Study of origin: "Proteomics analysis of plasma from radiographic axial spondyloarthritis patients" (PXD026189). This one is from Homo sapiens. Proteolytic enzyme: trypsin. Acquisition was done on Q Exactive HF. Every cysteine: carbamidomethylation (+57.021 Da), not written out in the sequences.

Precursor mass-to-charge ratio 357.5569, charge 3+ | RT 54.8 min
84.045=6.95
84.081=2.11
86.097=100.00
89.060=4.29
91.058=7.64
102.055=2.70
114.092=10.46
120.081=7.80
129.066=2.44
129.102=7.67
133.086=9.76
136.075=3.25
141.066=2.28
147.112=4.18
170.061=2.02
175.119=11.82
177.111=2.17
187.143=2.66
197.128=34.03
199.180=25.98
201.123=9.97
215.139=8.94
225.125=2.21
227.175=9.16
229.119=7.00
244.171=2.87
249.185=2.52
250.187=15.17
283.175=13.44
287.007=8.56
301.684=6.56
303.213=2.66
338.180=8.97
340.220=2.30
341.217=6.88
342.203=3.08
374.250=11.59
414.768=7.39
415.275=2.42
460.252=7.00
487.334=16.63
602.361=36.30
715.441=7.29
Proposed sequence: ELLLDLAKR [toss-up] or ELILDIAKR [toss-up]
Observed mass: 1069.649 Da
Ions assigned (best match): 175.12 (y1), 303.21 (y2), 374.25 (y3), 487.33 (y4), 244.17 (y4 2+), 602.36 (y5), 301.68 (y5 2+), 715.44 (y6), 414.77 (y7 2+), 225.13 (b2-H2O), 102.06 (a1), 215.14 (a2), 199.18 (int(LL-CO)), 201.12 (int(LD-CO)), 227.18 (int(LL)), 229.12 (int(LD)), 342.20 (int(LLD)), 84.05 (imm E-H2O), 84.08 (imm K-NH3), 86.10 (imm L/I)